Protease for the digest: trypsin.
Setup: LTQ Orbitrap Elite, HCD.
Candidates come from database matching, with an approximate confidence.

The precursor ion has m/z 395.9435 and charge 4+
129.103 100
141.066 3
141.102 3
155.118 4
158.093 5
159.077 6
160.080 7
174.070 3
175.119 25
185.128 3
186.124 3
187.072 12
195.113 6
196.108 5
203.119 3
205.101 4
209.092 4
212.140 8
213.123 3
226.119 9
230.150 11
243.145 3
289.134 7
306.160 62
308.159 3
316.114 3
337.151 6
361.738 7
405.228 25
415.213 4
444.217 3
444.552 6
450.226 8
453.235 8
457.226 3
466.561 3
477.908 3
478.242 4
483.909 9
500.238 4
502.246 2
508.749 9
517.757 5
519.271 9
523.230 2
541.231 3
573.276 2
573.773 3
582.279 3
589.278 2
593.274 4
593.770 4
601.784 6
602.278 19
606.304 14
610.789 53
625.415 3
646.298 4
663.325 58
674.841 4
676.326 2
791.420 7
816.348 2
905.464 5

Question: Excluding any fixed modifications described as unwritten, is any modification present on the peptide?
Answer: None to report.

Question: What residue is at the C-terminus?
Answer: Arginine, symbol R.

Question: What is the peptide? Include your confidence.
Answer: MTKGEENKGSNVMR
Assignment confidence: very strong, 99%

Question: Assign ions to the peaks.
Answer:
* 158.093 = y1-17
* 159.077 = int. GE-28
* 175.119 = y1
* 186.124 = int. KG
* 187.072 = int. GE
* 203.119 = y3^2
* 205.101 = a2
* 212.140 = int. TK-18
* 230.150 = int. TK
* 243.145 = int. NK
* 289.134 = y2-17
* 306.160 = y2
* 316.114 = int. GEE
* 405.228 = y3
* 450.226 = y12^3
* 453.235 = y8^2
* 483.909 = y13^3
* 502.246 = y4-17
* 508.749 = y9-18^2
* 517.757 = y9^2
* 519.271 = y4
* 523.230 = b10-17^2
* 573.276 = y10-18^2
* 573.773 = y10-18^2 13C
* 582.279 = y10^2
* 589.278 = y5-17
* 601.784 = y11-18^2
* 602.278 = y11-17^2
* 606.304 = y5
* 610.789 = y11^2
* 646.298 = y6-17
* 663.325 = y6
* 674.841 = y12^2
* 791.420 = y7
* 905.464 = y8

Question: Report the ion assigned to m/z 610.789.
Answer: Assignment for m/z 610.789: y11^2, i.e. the last 11 residues (GEENKGSNVMR), charge 2+.